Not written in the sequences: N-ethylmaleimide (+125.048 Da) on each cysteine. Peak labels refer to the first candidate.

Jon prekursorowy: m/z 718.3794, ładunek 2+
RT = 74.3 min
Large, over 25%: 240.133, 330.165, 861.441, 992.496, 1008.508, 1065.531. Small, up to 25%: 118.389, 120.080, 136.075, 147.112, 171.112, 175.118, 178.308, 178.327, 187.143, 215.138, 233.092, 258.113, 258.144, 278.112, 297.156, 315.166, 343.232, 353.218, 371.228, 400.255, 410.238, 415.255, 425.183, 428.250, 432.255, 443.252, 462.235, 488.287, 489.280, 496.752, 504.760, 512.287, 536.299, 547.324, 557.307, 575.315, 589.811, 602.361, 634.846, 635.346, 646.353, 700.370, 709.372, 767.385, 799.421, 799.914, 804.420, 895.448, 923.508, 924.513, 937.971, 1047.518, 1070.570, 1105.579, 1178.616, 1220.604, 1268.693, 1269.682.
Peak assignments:
175.118: y1
432.255: y4
489.280: y5
602.361: y6
804.420: y8
861.441: y9
1008.508: y10
504.760: y10++
1065.531: y11
1178.616: y12
589.811: y12++
646.353: y13++
258.144: b3
371.228: b4
428.250: b5
575.315: b6
1047.518: y11-H2O
240.133: b3-H2O
353.218: b4-H2O
410.238: b5-H2O
557.307: b6-H2O
343.232: a4
400.255: a5
547.324: a6
709.372: precursor-H2O++
171.112: internal LG
315.166: internal IGGS
120.080: Imm-F
Proposed sequence: GSLLGFGSDIGGSIR
Match confidence: almost certain, 99%
Modified residues: none; Monoisotopic mass: 1434.7467 Da; Precursor mass error: -1.7 ppm; Bond coverage: 10 of 14; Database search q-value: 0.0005; Precursor neutral mass: 1434.744 Da; Order not fixed by the main ion series: G1-S2, S8-D9, G12-I14

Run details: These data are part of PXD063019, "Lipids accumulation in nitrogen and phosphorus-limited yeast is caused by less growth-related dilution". Species listed for the study: Yarrowia lipolytica and Rhodotorula toruloides. Experimental condition: strain: IFO0880; material: cells; method: label-free data-dependent acquisition, Orbitrap Fusion Lumos. The peptides come from proteins digested with trypsin. The data were collected using HCD fragmentation.